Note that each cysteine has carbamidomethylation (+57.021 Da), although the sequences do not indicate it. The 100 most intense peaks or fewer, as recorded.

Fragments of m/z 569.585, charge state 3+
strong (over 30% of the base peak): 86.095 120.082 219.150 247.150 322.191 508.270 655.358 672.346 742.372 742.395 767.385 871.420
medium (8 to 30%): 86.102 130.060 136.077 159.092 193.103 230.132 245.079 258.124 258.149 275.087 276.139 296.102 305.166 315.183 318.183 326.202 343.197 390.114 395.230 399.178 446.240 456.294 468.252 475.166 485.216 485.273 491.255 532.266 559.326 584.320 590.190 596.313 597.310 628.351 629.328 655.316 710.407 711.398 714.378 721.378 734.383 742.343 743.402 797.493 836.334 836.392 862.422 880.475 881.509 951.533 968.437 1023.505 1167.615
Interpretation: VFAECNDESFWFR, 90%
Elemental formula: C78H103N19O23S
Theoretical neutral mass: 1705.7195 Da
Explained intensity: 38%
Protein match: OCIA domain-containing protein 1 (OCIAD1, Q9NX40)
Location: 34-46
Measured neutral mass: 1705.733 Da
Ion assignments: 120.082 [F immonium], 159.092 [W immonium], 219.150 [a2], 247.150 [b2], 305.166 [y2-NH3], 318.183 [b3], 322.191 [y2], 390.114 [internal-CND], 475.166 [internal-AECN], 485.216 [y7-NH3(2+)], 508.270 [y3], 742.372 [y5], 836.334 [b7], 871.420 [y6], 968.437 [y7-H2O]

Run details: Biological source: Homo sapiens. Recorded for this sample: strain: 585A1 induced pluripotent stem cell line; material: cells. The proteins had been digested by trypsin. For these measurements the instrument was TripleTOF 5600.